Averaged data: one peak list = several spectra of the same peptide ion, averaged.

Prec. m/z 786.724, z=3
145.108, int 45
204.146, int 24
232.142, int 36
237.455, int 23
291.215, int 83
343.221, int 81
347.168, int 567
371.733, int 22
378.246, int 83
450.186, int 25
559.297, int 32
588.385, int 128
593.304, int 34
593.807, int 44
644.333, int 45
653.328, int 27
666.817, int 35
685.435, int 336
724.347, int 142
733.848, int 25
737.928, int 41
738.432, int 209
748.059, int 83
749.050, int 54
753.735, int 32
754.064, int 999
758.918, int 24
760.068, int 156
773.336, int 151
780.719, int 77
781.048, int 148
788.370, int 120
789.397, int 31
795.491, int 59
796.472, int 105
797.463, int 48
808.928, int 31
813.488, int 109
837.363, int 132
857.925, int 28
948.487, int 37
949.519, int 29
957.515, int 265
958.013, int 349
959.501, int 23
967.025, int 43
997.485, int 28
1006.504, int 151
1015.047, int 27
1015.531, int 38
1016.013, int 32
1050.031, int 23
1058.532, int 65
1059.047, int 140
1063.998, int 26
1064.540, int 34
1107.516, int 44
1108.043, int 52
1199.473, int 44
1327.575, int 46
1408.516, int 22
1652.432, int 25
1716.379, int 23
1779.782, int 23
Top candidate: [iTRAQ4plex]-SDPSLTSQRS[Phospho]FDQPPLSK[iTRAQ4plex]
How sure: 50%
Other candidates: [iTRAQ4plex]-SDPSLTS[Phospho]QRSFDQPPLSK[iTRAQ4plex] 35%; [iTRAQ4plex]-SDPSLT[Phospho]SQRSFDQPPLSK[iTRAQ4plex] 15%
Too few site-determining ions to place the modification firmly.
Protein: Arf-GAP with Rho-GAP domain, ANK repeat and PH domain-containing protein 3 (Arap3, Q8R5G7)
Species: Mus musculus
Marked peaks (first sequence):
145.108, int 45 "tag ion"
204.146, int 24 "a1"
232.142, int 36 "b1"
237.455, int 23 "none"
291.215, int 83 "y1"
343.221, int 81 "y5^2"
347.168, int 567 "b2"
371.733, int 22 "none"
378.246, int 83 "y2"
450.186, int 25 "none"
559.297, int 32 "none"
588.385, int 128 "y4"
593.304, int 34 "b10-H3PO4^2"
593.807, int 44 "b10-H3PO4^2 13C"
644.333, int 45 "b5"
653.328, int 27 "none"
666.817, int 35 "none"
685.435, int 336 "y5"
724.347, int 142 "b12-H3PO4^2"
733.848, int 25 "none"
737.928, int 41 "none"
738.432, int 209 "none"
748.059, int 83 "none"
749.050, int 54 "none"
753.735, int 32 "none"
754.064, int 999 "parent-H3PO4^3"
758.918, int 24 "none"
760.068, int 156 "none"
773.336, int 151 "b12^2"
780.719, int 77 "parent-H2O^3"
781.048, int 148 "parent-NH3^3"
788.370, int 120 "b13-H3PO4^2"
789.397, int 31 "none"
795.491, int 59 "y6-H2O"
796.472, int 105 "y6-NH3"
797.463, int 48 "y6-NH3 13C"
808.928, int 31 "y13-H3PO4^2"
813.488, int 109 "y6"
837.363, int 132 "b13^2"
857.925, int 28 "y13^2"
948.487, int 37 "none"
949.519, int 29 "none"
957.515, int 265 "y16-H3PO4^2"
958.013, int 349 "y16-H3PO4^2 13C"
959.501, int 23 "none"
967.025, int 43 "none"
997.485, int 28 "y16-H2O^2"
1006.504, int 151 "y16^2"
1015.047, int 27 "none"
1015.531, int 38 "none"
1016.013, int 32 "none"
1050.031, int 23 "none"
1058.532, int 65 "none"
1059.047, int 140 "none"
1063.998, int 26 "y17^2"
1064.540, int 34 "none"
1107.516, int 44 "none"
1108.043, int 52 "none"
1199.473, int 44 "none"
1327.575, int 46 "none"
1408.516, int 22 "none"
1652.432, int 25 "none"
1716.379, int 23 "none"
1779.782, int 23 "none"

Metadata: Species sampled: Mus musculus. Fragmentation used: HCD.